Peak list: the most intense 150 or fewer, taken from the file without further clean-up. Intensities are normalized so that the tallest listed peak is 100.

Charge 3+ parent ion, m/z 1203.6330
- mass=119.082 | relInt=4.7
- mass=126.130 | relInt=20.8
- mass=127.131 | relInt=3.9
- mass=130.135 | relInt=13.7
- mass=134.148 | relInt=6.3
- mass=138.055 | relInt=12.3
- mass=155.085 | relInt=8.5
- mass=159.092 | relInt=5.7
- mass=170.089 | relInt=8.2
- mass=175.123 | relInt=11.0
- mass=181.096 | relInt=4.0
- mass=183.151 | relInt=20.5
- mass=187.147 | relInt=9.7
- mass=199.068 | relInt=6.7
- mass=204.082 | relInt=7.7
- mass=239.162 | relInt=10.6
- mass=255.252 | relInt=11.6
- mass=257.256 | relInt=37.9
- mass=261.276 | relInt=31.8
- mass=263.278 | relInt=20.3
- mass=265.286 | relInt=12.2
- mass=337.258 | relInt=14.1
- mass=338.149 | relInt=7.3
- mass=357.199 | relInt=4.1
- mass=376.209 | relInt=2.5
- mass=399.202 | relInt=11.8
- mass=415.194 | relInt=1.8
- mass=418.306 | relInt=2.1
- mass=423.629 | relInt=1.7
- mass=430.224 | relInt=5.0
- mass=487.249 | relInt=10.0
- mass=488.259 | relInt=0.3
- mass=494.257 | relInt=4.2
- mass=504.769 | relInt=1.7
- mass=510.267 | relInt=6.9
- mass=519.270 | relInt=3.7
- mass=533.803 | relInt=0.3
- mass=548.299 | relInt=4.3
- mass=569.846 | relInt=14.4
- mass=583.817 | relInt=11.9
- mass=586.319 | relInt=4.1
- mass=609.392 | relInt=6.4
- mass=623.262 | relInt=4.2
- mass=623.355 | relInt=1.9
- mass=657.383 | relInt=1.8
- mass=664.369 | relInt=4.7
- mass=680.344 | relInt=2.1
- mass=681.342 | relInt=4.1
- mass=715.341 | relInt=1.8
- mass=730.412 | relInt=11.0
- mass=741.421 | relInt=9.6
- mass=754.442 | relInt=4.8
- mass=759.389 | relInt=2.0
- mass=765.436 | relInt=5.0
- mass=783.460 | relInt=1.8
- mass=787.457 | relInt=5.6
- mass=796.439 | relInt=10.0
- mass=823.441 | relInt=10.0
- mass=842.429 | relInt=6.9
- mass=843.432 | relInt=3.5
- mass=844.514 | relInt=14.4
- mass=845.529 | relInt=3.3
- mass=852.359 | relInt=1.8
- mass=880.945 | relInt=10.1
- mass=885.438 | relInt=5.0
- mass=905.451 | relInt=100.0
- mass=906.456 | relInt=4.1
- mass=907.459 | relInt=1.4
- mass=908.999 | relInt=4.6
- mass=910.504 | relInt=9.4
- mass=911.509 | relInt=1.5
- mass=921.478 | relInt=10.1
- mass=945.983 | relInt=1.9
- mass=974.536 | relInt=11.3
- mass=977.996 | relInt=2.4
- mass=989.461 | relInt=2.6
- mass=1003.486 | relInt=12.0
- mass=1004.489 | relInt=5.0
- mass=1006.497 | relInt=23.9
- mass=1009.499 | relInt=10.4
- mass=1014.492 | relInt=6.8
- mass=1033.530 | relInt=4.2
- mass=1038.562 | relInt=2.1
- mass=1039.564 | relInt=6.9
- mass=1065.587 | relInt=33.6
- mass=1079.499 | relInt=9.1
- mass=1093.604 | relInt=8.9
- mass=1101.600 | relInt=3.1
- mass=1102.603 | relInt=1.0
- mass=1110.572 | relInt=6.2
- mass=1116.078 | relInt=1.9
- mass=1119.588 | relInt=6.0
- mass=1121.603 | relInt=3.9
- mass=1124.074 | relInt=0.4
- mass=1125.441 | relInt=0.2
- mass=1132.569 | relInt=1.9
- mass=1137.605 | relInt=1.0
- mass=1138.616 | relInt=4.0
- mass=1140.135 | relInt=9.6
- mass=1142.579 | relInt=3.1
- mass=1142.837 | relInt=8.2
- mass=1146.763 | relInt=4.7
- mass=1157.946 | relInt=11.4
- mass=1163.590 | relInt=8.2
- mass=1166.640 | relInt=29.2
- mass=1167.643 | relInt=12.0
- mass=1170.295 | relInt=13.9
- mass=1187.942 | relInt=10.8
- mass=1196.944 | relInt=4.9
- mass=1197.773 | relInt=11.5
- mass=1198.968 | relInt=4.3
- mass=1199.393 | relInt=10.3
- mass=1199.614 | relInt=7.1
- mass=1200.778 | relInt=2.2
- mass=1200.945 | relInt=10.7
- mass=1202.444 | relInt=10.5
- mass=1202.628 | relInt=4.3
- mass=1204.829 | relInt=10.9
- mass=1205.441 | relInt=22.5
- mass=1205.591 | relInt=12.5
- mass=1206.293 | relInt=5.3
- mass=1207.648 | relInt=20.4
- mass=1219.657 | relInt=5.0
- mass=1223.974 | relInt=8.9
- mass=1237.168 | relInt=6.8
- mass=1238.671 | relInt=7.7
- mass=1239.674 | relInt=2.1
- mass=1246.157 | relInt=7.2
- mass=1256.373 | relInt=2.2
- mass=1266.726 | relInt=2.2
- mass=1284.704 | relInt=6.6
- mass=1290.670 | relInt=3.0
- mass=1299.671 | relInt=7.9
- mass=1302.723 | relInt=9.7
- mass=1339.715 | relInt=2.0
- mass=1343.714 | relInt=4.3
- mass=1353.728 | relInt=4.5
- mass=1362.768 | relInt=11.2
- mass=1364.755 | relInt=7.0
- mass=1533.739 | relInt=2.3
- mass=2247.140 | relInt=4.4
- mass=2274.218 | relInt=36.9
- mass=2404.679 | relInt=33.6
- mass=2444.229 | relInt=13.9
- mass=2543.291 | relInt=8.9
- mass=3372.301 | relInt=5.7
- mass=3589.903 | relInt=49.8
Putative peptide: [TMTpro]-LEAFTQATPVPLEFVQQAQSLTPQDYNLR
Certainty: 0.90
Modifications: a TMTpro tag on the N-terminus
Formula: C157[13C]7H255N39[15N]2O50
Calculated monoisotopic mass: 3607.8847 Da
Share of listed intensity explained: 23%
Backbone bonds with an ion: 11 of 28
Precursor neutral mass: 3607.877 Da
Stretches of unproven order: E2-F4, T5-A7, P9-V10, P11-F14, V15-Q16, Q17-S20, P23-Q24, D25-R29
Ion assignments: y7 (905.451) | b7 (1065.587) | b8 (1166.640) | y8 (1006.497) | tag reporter (126.130) | tag reporter (130.135) | b8 isotope (1167.643) | b10 (1362.768) | y15++ (880.945) | y23-NH3++ (1299.671) | tag reporter (134.148) | y9 (1119.588) | b4 (765.436) | y19 (2247.140) | y7 isotope (906.456) | tag reporter (127.131) | y8-NH3 (989.461) | y13 (1533.739) | b1 (418.306) | y5 (680.344) | y16-NH3++ (945.983) | internal QAQS (415.194) | y7 2nd isotope (907.459) | y19++ (1124.074)

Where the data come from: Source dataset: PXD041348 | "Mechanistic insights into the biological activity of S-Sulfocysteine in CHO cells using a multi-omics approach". Taxon: Cricetulus griseus. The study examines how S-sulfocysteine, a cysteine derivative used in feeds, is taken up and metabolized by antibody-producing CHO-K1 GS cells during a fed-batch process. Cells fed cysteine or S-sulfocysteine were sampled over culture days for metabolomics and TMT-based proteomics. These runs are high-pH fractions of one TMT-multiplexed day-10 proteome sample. Conditions of this sample: run type: fraction series; strain: CHO-K1 GS; material: cells; extract: tryptic peptides, high pH reversed-phase fraction; fraction: fraction 4. The protease here was trypsin. The measurements were made on timsTOF Pro.